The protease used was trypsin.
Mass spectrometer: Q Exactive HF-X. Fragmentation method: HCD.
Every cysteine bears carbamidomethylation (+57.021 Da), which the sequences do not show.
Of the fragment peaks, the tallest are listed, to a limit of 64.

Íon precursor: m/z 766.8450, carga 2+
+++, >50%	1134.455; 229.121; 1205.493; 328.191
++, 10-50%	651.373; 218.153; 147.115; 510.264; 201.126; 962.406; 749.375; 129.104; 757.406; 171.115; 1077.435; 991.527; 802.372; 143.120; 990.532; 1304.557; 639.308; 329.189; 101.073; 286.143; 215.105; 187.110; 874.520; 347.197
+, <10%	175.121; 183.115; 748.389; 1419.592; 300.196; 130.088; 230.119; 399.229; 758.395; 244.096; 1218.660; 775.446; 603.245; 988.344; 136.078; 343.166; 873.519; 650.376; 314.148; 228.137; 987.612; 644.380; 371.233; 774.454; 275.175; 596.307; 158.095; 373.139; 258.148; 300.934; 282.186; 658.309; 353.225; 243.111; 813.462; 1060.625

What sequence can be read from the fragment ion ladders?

Precursor m/z 766.8450 at 2+ works out to 1531.675 Da neutral mass.

y ladder as read from the C-terminus, with water plus a proton (19.018) as the base:
y1 147.115: +128.097 = K
y2 218.153: +71.038 = A
y3 347.197: +129.044 = E
y4 510.264: +163.067 = Y
y5 639.308: +129.044 = E
y6 802.372: +163.064 = Y
y7 962.406: +160.034 = C(+57.02)
y8 1077.435: +115.029 = D
y9 1134.455: +57.020 = G
y10 1205.493: +71.038 = A
y11 1304.557: +99.064 = V
y12 1419.592: +115.035 = D
Difference between MH+ and the last y ion: 113.09 = L/I

With a proton (1.007) as the starting point, the b ladder from the N-terminus reads:
b2 229.121: +228.114 = possibly D + L/I, or E + V
b3 328.191: +99.070 = V
b4 399.229: +71.038 = A

So the match is LDVAGDCYEYEAK, and its mass works out to 1531.650 Da. The ladders do not distinguish L from I.

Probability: 99%
Fragment annotation: y1-H2O 129.104, y1-NH3 130.088, immonium Y 136.078, internal VA-CO 143.120, y1 147.115, internal VA 171.115, internal DV-CO 187.110, a2 201.126, internal DV 215.105, y2 218.153, internal VAG 228.137, b2 229.121, internal AGD 244.096, internal DVA 286.143, a3 300.196, b3 328.191, y3-H2O 329.189, internal DVAG 343.166, y3 347.197, a4 371.233, b4 399.229, y4 510.264, y10^2+ 603.245, y5 639.308, y6 802.372, y7 962.406, y8 1077.435, y9 1134.455, y10 1205.493, y11 1304.557, y12 1419.592